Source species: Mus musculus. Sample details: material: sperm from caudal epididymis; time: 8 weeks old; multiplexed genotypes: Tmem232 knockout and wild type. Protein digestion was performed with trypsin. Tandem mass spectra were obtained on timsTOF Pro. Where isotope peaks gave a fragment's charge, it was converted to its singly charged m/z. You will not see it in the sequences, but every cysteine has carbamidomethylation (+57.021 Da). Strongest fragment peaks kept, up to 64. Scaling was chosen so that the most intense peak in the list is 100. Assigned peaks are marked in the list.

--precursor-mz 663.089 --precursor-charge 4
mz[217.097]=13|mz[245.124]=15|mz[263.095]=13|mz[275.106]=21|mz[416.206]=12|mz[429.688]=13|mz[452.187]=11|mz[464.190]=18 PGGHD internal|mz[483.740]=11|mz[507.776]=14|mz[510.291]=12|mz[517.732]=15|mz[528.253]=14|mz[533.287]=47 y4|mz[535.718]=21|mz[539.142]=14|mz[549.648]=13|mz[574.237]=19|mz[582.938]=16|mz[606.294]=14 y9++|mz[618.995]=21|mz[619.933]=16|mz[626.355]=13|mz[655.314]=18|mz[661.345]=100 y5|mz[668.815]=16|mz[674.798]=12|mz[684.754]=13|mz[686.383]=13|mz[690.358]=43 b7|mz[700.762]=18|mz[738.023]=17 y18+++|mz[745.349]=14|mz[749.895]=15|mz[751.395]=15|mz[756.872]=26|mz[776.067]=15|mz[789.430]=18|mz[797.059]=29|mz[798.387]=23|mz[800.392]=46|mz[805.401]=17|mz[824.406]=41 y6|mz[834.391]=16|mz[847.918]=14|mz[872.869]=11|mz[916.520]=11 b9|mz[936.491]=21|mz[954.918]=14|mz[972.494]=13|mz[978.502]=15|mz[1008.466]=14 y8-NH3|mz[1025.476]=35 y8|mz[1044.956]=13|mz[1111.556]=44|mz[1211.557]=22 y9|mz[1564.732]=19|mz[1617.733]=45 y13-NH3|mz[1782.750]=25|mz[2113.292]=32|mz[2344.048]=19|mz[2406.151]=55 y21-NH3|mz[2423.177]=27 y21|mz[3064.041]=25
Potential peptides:
#1 LLPGGHDLLVAHNTWNSYQNMLR (0.90)
Modified residues: none; Elemental formula: C118H181N35O33S; Calculated monoisotopic mass: 2648.3282 Da; Backbone bonds with an ion: 9 of 22; Source protein: Putative phospholipase B-like 2 (Plbd2, Q3TCN2); Species: Mus musculus; Order not shown by the fragments: P3-G5, H6-D7, V10-T14, N16-S17, N20-R23